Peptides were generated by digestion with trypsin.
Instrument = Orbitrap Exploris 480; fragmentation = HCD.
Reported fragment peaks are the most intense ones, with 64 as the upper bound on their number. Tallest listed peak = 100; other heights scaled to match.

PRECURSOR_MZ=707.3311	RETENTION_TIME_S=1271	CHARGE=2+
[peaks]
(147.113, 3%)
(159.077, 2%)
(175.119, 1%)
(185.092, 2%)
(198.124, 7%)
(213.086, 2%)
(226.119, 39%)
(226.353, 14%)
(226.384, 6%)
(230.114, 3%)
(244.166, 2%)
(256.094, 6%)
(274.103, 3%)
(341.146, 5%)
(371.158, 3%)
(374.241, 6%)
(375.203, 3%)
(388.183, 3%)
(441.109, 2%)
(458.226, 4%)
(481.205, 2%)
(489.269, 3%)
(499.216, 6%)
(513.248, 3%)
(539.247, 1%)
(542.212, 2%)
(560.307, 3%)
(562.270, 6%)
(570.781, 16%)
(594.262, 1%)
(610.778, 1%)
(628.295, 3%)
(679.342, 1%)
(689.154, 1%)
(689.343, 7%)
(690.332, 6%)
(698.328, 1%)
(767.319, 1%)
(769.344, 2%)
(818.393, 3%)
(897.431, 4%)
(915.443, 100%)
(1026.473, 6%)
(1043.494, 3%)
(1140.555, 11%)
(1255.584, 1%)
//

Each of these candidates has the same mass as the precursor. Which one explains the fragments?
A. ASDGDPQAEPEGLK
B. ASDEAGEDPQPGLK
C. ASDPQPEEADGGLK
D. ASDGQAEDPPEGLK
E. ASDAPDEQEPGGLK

Answer: C

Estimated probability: 0.99
Interpreted peaks:
* 147.113 = y1
* 374.241 = y4
* 489.269 = y5
* 560.307 = y6
* 689.343 = y7
* 818.393 = y8
* 915.443 = y9
* 458.226 = y9^2+
* 1043.494 = y10
* 1140.555 = y11
* 570.781 = y11^2+
* 1255.584 = y12
* 628.295 = y12^2+
* 159.077 = b2
* 274.103 = b3
* 371.158 = b4
* 499.216 = b5
* 897.431 = y9-18
* 1026.473 = y10-17
* 513.248 = y10-18^2+
* 562.270 = y11-17^2+
* 256.094 = b3-18
* 481.205 = b5-18
* 698.328 = precursor-18^2+
* 185.092 = int(DP-28)
* 198.124 = int(PQ-28)
* 213.086 = int(DP)
* 226.119 = int(PQ)
* 341.146 = int(DPQ)
* 542.212 = int(PEEAD)